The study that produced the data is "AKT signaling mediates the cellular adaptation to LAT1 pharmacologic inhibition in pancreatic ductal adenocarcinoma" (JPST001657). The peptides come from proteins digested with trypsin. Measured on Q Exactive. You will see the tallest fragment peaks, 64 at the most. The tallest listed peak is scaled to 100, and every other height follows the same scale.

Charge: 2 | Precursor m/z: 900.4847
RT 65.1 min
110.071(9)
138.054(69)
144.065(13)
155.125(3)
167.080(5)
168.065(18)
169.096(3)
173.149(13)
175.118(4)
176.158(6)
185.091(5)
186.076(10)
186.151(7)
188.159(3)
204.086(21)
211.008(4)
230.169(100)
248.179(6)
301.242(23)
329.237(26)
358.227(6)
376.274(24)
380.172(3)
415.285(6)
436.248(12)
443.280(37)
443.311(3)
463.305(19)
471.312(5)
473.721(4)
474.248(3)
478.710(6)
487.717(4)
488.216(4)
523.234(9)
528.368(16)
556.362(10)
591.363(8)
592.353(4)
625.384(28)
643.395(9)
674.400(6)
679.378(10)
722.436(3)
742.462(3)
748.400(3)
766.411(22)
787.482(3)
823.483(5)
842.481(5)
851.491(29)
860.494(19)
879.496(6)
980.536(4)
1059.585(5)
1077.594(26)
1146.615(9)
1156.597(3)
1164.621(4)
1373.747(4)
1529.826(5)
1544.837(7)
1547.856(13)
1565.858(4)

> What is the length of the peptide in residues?
The peptide is 12 residues long.

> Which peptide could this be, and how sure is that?
(+229.16)-VNIS(+79.97)PTISSESK(+229.16) (prob. 0.98)

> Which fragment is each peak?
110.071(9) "n/a"
138.054(69) "n/a"
144.065(13) "n/a"
155.125(3) "n/a"
167.080(5) "n/a"
168.065(18) "n/a"
169.096(3) "n/a"
173.149(13) "n/a"
175.118(4) "n/a"
176.158(6) "n/a"
185.091(5) "n/a"
186.076(10) "n/a"
186.151(7) "n/a"
188.159(3) "n/a"
204.086(21) "n/a"
211.008(4) "n/a"
230.169(100) "tag ion"
248.179(6) "n/a"
301.242(23) "a1"
329.237(26) "b1"
358.227(6) "n/a"
376.274(24) "y1"
380.172(3) "n/a"
415.285(6) "a2"
436.248(12) "n/a"
443.280(37) "b2"
443.311(3) "n/a"
463.305(19) "y2"
471.312(5) "n/a"
473.721(4) "n/a"
474.248(3) "n/a"
478.710(6) "n/a"
487.717(4) "n/a"
488.216(4) "n/a"
523.234(9) "n/a"
528.368(16) "a3"
556.362(10) "b3"
591.363(8) "n/a"
592.353(4) "y3"
625.384(28) "b4-H3PO4"
643.395(9) "n/a"
674.400(6) "n/a"
679.378(10) "y4"
722.436(3) "b5-H3PO4"
742.462(3) "n/a"
748.400(3) "y5-H2O"
766.411(22) "y5"
787.482(3) "n/a"
823.483(5) "b6-H3PO4"
842.481(5) "n/a"
851.491(29) "parent-H3PO4^2"
860.494(19) "n/a"
879.496(6) "y6"
980.536(4) "y7"
1059.585(5) "y8-H2O"
1077.594(26) "y8"
1146.615(9) "y9-H3PO4"
1156.597(3) "n/a"
1164.621(4) "n/a"
1373.747(4) "y11-H3PO4"
1529.826(5) "n/a"
1544.837(7) "n/a"
1547.856(13) "n/a"
1565.858(4) "n/a"

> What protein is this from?
Endonuclease 8-like 3 (NEIL3, Q8TAT5), residues 447 to 458.

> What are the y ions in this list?
y1, y2, y3, y4, y5, y6, y7 and y8.